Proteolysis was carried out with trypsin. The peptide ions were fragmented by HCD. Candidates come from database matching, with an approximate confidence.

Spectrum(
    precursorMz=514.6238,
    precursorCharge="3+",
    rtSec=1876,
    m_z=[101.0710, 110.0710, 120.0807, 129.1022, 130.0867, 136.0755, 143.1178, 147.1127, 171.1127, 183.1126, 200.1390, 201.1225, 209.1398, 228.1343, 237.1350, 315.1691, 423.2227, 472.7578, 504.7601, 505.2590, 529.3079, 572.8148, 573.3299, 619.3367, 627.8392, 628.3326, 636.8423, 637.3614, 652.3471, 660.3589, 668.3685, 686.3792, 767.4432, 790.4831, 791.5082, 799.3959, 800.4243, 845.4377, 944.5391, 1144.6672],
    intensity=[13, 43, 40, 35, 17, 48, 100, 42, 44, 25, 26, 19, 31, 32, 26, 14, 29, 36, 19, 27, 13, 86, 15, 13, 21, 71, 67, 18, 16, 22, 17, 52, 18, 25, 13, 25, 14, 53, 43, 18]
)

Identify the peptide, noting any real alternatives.
GIVQSIVGQGYHRK, 99%

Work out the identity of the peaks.
101.0710 (imm. Q) | 110.0710 (imm. H) | 129.1022 (y(1)-H2O) | 130.0867 (y(1)-NH3) | 136.0755 (imm. Y) | 143.1178 (a(2)) | 147.1127 (y(1)) | 171.1127 (b(2)) | 183.1126 (int(SI-H2O)) | 200.1390 (int(VQ-CO)) | 201.1225 (int(SI)) | 228.1343 (int(VQ)) | 315.1691 (int(VQS)) | 423.2227 (y(7)++) | 472.7578 (y(8)++) | 572.8148 (y(10)++) | 627.8392 (y(11)-H2O++) | 628.3326 (y(11)-NH3++) | 636.8423 (y(11)++) | 660.3589 (y(5)) | 686.3792 (y(12)++) | 845.4377 (y(7))

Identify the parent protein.
CCR4-NOT transcription complex subunit 10 (CNOT10, Q9H9A5), residues 419 to 432.